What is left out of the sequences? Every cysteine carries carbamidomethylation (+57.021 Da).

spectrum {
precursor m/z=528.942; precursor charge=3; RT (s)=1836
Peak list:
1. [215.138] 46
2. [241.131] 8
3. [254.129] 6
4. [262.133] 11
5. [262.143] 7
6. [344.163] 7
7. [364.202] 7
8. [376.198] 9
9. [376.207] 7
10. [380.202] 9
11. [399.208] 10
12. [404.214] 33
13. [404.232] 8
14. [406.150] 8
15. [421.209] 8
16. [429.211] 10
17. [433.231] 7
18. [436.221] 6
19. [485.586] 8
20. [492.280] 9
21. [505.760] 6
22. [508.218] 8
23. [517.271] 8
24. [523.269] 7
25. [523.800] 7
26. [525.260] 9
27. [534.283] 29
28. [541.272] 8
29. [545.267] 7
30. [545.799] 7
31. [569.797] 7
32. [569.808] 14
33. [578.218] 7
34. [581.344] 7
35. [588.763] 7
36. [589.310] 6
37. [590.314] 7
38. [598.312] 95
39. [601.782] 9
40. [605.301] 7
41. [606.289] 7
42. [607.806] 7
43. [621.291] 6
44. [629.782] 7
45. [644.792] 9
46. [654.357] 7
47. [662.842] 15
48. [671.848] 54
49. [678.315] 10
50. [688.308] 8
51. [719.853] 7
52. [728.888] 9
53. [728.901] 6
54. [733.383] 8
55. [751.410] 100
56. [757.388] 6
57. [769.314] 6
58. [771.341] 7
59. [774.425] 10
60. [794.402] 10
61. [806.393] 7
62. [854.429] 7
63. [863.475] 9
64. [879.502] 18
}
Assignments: 215.14 [a2]; 262.13 [y5-H2O(2+)]; 262.14 [y2]; 376.21 [y7(2+)]; 404.21 [y4]; 429.21 [b4-H2O]; 523.27 [p-NH3(3+)]; 534.28 [y10(2+)]; 541.27 [y5]; 569.81 [y11(2+)]; 589.31 [y12-H2O(2+)]; 598.31 [y12(2+)]; 605.30 [PIHAAD internal]; 654.36 [y6]; 662.84 [y13-H2O(2+)]; 671.85 [y13(2+)]; 688.31 [b7-H2O]; 719.85 [b14(2+)]; 751.41 [y7]; 879.50 [y8]
Best match: ELFGAGMKPIHAADK
Reliability: 0.99
Theoretical neutral mass: 1583.8130 Da | Explained intensity: 59% | Backbone bonds with an ion: 11 of 14 | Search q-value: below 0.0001 | From protein: CCR4-NOT transcription complex subunit 6-like (CNOT6L, Q96LI5) | Protein positions: 337-351 | Residues whose order the peaks leave open: E1-L2, G6-M7

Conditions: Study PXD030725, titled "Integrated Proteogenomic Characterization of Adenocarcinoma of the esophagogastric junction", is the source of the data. Sample source (organism): Homo sapiens. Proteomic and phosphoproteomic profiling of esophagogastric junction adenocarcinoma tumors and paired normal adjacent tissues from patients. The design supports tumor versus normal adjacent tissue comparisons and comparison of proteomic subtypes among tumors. Recorded for this sample: material: esophagogastric junction tissue. Digestion protease: trypsin. Measured on autoflex.